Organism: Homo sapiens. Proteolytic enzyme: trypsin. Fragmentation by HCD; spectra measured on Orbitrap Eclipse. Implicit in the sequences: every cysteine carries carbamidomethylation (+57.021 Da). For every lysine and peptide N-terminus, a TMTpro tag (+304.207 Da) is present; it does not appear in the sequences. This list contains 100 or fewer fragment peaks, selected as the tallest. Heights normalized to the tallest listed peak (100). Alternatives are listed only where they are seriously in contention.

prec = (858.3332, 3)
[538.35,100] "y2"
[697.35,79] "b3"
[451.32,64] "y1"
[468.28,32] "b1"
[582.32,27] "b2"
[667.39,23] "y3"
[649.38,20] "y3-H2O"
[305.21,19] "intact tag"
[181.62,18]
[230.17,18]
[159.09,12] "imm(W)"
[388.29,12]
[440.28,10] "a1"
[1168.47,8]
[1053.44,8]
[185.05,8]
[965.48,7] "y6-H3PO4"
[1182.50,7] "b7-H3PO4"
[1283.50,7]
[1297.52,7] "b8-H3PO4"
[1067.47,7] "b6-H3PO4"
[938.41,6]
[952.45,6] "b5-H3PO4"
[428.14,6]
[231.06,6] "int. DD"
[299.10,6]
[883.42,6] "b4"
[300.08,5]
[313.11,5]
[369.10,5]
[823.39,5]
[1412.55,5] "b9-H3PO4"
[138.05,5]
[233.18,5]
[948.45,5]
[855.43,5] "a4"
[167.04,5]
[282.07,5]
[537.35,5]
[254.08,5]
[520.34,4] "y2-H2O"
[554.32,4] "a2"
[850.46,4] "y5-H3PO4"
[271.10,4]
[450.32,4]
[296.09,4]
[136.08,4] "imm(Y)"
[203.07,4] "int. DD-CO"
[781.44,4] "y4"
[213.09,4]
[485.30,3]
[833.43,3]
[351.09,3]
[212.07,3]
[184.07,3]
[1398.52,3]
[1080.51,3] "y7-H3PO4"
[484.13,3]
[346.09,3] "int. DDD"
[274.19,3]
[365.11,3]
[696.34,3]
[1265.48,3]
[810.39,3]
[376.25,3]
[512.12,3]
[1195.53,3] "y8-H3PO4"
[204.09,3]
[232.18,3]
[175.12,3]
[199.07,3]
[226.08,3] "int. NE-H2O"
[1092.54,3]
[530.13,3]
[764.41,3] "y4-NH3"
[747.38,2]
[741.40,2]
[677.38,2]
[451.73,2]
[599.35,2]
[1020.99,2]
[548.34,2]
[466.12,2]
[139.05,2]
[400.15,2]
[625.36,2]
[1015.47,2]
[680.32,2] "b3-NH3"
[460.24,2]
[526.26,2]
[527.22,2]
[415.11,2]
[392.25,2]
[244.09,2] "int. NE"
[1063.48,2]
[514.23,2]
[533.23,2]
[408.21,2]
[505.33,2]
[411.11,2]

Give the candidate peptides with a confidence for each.
YNDWS[Phospho]DDDDDS[Phospho]NESK
Confidence: firm, 99%
Runners-up: none

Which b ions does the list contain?
b1, b2, b3 and b4.

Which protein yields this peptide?
Armadillo repeat-containing X-linked protein 3 (ARMCX3, Q9UH62), residues 57 to 71.

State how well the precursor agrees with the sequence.
Theoretical m/z 858.3344; mass error -1.4 ppm.